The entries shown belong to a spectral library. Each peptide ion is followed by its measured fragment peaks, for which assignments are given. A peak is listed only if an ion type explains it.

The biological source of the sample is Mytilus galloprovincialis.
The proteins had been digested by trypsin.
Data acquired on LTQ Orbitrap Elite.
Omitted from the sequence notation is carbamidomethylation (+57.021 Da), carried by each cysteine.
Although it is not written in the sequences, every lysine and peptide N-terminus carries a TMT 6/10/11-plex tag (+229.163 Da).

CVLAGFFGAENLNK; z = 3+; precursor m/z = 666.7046
120.081 : 100 "imm(F)"
177.103 : 8 "int(GF-CO)"
205.099 : 6 "int(GF)"
230.172 : 60 "intact tag"
244.093 : 4 "int(EN)"
276.136 : 4 "int(AGF)"
362.206 : 6 "a1"
376.279 : 16 "y1"
390.204 : 12 "b1"
461.275 : 4 "a2"
473.295 : 4 "y2-NH3"
489.272 : 21 "b2"
490.322 : 35 "y2"
602.357 : 25 "b3"
603.408 : 8 "y3"
673.396 : 25 "b4"
717.450 : 12 "y4"
730.416 : 80 "b5"
846.494 : 6 "y5"
849.491 : 18 "a6"
877.485 : 40 "b6"
Est. probability: 99%